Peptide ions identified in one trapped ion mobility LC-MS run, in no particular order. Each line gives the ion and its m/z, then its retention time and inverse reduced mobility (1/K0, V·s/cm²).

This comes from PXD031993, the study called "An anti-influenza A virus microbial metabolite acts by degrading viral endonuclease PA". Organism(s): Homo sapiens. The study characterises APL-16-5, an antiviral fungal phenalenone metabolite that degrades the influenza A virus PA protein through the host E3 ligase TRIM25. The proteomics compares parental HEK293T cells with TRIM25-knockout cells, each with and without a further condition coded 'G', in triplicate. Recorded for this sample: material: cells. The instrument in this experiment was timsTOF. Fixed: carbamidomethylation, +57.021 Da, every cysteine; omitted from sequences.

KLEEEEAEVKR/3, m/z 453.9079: 7.7 min, 1/K0 0.765
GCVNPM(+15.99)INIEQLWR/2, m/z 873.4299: 70.6 min, 1/K0 1.101
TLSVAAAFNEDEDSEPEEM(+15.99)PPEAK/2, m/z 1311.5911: 49.4 min, 1/K0 1.334
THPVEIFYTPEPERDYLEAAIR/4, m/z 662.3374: 63.6 min, 1/K0 0.923
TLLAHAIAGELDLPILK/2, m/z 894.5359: 79.6 min, 1/K0 1.167
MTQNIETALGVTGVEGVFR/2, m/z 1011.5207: 75.1 min, 1/K0 1.189
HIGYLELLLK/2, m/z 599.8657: 66.5 min, 1/K0 0.912
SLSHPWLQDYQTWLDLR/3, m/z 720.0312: 78.0 min, 1/K0 0.915
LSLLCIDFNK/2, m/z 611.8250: 70.0 min, 1/K0 0.920
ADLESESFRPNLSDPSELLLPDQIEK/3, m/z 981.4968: 73.2 min, 1/K0 1.043
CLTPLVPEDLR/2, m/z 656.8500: 56.1 min, 1/K0 0.978
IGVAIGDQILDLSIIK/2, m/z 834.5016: 85.1 min, 1/K0 1.110
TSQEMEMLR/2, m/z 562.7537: 27.1 min, 1/K0 0.883
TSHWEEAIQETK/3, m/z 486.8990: 23.9 min, 1/K0 0.759
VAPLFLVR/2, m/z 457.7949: 59.3 min, 1/K0 0.824
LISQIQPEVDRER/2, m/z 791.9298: 27.0 min, 1/K0 1.065
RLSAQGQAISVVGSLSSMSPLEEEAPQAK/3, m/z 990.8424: 66.7 min, 1/K0 1.072
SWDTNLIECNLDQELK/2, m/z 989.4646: 70.1 min, 1/K0 1.165
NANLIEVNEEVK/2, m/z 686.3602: 36.1 min, 1/K0 0.981
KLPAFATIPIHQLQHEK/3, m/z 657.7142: 44.3 min, 1/K0 0.982
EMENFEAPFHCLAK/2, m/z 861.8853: 49.9 min, 1/K0 1.112
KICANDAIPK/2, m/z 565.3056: 13.8 min, 1/K0 0.905
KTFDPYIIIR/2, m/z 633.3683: 50.1 min, 1/K0 1.000
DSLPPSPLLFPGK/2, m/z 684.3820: 66.6 min, 1/K0 0.977
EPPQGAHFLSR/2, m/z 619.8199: 20.2 min, 1/K0 0.964
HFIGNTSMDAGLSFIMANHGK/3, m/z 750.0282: 60.9 min, 1/K0 1.019
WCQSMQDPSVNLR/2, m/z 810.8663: 39.0 min, 1/K0 1.039
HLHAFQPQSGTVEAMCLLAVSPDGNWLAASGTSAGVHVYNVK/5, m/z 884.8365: 75.1 min, 1/K0 1.147
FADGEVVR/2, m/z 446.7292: 18.0 min, 1/K0 0.815
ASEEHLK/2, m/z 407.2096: 5.3 min, 1/K0 0.783
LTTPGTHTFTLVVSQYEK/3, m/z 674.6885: 53.8 min, 1/K0 0.902
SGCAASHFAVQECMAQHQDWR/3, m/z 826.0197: 32.6 min, 1/K0 1.048
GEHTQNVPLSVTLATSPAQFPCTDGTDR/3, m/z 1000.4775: 57.1 min, 1/K0 1.047
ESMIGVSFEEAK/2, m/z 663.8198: 46.6 min, 1/K0 0.983
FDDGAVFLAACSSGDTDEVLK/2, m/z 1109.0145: 66.4 min, 1/K0 1.240
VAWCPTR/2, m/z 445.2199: 21.5 min, 1/K0 0.791
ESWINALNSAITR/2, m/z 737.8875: 72.4 min, 1/K0 1.014
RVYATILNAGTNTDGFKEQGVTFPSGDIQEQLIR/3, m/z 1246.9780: 66.2 min, 1/K0 1.194
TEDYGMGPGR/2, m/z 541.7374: 14.8 min, 1/K0 0.854
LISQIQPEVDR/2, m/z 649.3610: 33.2 min, 1/K0 0.953
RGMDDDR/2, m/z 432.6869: 3.9 min, 1/K0 0.777
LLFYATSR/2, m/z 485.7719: 43.1 min, 1/K0 0.857
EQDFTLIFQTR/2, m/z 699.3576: 65.6 min, 1/K0 1.003
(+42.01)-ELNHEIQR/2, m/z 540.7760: 13.9 min, 1/K0 0.901
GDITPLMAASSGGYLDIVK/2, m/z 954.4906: 76.6 min, 1/K0 1.183